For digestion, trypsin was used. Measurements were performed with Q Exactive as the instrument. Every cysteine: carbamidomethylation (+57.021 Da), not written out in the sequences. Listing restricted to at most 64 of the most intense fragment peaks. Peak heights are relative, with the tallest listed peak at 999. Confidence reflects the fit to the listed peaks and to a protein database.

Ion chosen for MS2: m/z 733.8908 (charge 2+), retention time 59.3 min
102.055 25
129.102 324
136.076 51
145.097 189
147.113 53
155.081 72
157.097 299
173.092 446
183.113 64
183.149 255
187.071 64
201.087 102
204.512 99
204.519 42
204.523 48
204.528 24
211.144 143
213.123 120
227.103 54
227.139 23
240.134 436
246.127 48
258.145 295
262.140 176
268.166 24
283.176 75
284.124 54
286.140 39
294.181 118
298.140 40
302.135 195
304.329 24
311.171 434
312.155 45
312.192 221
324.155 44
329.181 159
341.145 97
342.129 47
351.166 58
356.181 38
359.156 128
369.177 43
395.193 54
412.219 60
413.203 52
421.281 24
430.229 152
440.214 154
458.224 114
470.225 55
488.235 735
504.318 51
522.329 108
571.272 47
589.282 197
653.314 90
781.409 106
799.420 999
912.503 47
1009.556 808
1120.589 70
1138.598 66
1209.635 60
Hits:
1. GVTAEPIPLTPEDK (99%)
Modifications: none
Monoisotopic mass: 1465.7664 Da
Matched intensity: 85%
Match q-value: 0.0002
Ions assigned:
102.055 25 immonium E
129.102 324 a2
136.076 51 unassigned
145.097 189 int TA-28
147.113 53 y1
155.081 72 int TA-18
157.097 299 b2
173.092 446 int TA
183.113 64 unassigned
183.149 255 int PI-28
187.071 64 unassigned
201.087 102 int AE
204.512 99 unassigned
204.519 42 unassigned
204.523 48 unassigned
204.528 24 unassigned
211.144 143 int PI
213.123 120 unassigned
227.103 54 int EP
227.139 23 unassigned
240.134 436 b3-18
246.127 48 unassigned
258.145 295 b3
262.140 176 y2
268.166 24 unassigned
283.176 75 unassigned
284.124 54 int TAE-18
286.140 39 unassigned
294.181 118 int PLT-18
298.140 40 int AEP
302.135 195 int TAE
304.329 24 unassigned
311.171 434 b4-18
312.155 45 unassigned
312.192 221 int PLT
324.155 44 unassigned
329.181 159 b4
341.145 97 unassigned
342.129 47 int PED
351.166 58 unassigned
356.181 38 unassigned
359.156 128 unassigned
369.177 43 unassigned
395.193 54 unassigned
412.219 60 unassigned
413.203 52 unassigned
421.281 24 int PIPL
430.229 152 a5
440.214 154 b5-18
458.224 114 b5
470.225 55 y4-18
488.235 735 y4
504.318 51 unassigned
522.329 108 int PIPLT
571.272 47 y5-18
589.282 197 y5
653.314 90 int PLTPED
781.409 106 y7-18
799.420 999 y7
912.503 47 y8
1009.556 808 y9
1120.589 70 y10-18
1138.598 66 y10
1209.635 60 y11